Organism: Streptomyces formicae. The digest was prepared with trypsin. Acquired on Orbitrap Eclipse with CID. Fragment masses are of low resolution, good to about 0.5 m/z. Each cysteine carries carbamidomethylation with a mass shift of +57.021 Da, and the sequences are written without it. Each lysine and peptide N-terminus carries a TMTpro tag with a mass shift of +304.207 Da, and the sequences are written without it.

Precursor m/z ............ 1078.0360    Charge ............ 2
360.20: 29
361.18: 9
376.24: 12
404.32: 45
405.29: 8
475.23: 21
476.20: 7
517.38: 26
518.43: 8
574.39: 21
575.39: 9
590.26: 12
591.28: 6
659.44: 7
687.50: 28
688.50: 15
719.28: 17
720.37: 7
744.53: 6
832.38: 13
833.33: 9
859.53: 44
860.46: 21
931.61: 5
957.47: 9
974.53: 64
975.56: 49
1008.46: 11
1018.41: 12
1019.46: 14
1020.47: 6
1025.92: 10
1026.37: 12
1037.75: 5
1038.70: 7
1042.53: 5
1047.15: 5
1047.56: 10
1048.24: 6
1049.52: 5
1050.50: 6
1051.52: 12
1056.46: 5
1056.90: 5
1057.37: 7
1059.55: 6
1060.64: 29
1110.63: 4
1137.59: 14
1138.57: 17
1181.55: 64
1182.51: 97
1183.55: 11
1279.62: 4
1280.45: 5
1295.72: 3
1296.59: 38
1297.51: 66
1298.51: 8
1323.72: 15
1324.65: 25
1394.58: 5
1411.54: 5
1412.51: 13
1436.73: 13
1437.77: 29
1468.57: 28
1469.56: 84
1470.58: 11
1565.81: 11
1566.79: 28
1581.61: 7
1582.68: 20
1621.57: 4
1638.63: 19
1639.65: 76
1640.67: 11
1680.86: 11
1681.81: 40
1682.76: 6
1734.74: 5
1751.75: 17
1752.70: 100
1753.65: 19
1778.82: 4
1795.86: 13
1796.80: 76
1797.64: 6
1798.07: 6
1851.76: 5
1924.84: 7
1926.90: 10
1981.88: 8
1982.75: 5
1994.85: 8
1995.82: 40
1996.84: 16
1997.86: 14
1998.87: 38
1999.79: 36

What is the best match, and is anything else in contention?
1. VLGIGDDYWIEDDQGR	0.99

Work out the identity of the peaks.
y3 (360.20), y3 M+1 (361.18), a1 (376.24), b1 (404.32), b1 M+1 (405.29), y4 (475.23), y4 M+1 (476.20), b2 (517.38), b2 M+1 (518.43), b3 (574.39), b3 M+1 (575.39), y5 (590.26), a4 (659.44), b4 (687.50), b4 M+1 (688.50), y6 (719.28), y6 M+1 (720.37), b5 (744.53), y7 (832.38), y7 M+1 (833.33), b6 (859.53), b6 M+1 (860.46), b7 (974.53), b7 M+1 (975.56), y8 (1018.41), b8 (1137.59), y9 (1181.55), y10-17 (1279.62), a9 (1295.72), y10 (1296.59), b9 (1323.72), y11-17 (1394.58), y11 (1411.54), b10 (1436.73), y12 (1468.57), b11 (1565.81), y13 (1581.61), y14 (1638.63), b12 (1680.86), y15-17 (1734.74), y15 (1751.75), b13-17 (1778.82), b13 (1795.86)